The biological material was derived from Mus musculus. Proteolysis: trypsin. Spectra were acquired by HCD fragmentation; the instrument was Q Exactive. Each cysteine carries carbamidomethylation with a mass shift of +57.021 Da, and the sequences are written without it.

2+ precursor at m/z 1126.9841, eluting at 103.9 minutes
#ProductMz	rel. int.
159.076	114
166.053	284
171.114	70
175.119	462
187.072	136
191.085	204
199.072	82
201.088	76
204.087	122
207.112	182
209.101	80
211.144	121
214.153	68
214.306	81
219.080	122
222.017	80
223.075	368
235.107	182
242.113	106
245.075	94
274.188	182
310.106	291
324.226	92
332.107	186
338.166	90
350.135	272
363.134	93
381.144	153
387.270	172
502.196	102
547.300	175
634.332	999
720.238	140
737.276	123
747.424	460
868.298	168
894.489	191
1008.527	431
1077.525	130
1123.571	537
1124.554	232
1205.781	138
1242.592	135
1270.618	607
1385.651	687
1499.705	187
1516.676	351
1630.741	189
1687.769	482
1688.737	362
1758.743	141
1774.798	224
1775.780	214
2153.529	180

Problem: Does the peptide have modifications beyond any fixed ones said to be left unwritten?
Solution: No, nothing to report.

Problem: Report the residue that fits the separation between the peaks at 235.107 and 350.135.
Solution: Measured gap 115.028 versus residue mass 115.027: a match to aspartate (D).

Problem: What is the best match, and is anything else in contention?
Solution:
  YADESGNMDFDNFISCLVR [99%]

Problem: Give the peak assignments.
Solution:
175.12: y1
274.19: y2
387.27: y3
547.30: y4
634.33: y5
747.42: y6
894.49: y7
1008.53: y8
1123.57: y9
1270.62: y10
1385.65: y11
1516.68: y12
1630.74: y13
1687.77: y14
1774.80: y15
235.11: b2
350.14: b3
737.28: b7
868.30: b8
720.24: b7-NH3
207.11: a2
159.08: AD-CO internal
187.07: AD internal
245.08: DE internal
332.11: DES internal

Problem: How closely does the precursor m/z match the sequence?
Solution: The theoretical value, m/z 1126.9830, yields a relative error of +1.0 ppm.

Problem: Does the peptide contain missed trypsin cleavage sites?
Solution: The peptide contains none.